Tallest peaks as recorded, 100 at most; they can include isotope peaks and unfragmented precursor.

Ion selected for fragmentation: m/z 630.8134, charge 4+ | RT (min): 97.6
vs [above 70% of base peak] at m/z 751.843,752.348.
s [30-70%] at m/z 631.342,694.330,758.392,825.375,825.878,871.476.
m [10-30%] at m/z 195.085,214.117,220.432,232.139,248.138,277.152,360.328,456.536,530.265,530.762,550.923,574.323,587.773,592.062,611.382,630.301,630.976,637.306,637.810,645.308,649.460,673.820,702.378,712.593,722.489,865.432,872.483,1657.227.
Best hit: VNFHFILFN(deam)NVDGHLYELDGR
Match confidence: 30%
Lower-ranked matches: VNFHFILFNN(deam)VDGHLYELDGR, 5%
Same sequence; the site is what is uncertain.
Observed mass: 2519.224 Da
Labelled peaks (top candidate):
* 195.085 = int. GH
* 214.117 = b2
* 232.139 = y2
* 277.152 = int. LY
* 530.265 = y9^2
* 530.762 = y9^2 13C
* 587.773 = y10^2
* 637.306 = y11^2
* 637.810 = y11^2 13C
* 645.308 = b5
* 694.330 = y12^2
* 751.843 = y13^2
* 752.348 = y13^2 13C
* 758.392 = b6
* 825.375 = y14^2
* 825.878 = y14^2 13C
* 865.432 = y7
* 871.476 = b7
* 872.483 = b7 13C

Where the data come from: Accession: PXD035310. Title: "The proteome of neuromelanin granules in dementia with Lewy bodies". Derived from Homo sapiens. The peptides result from digestion with trypsin. Tandem mass spectra were obtained on Orbitrap Fusion Lumos by means of HCD fragmentation.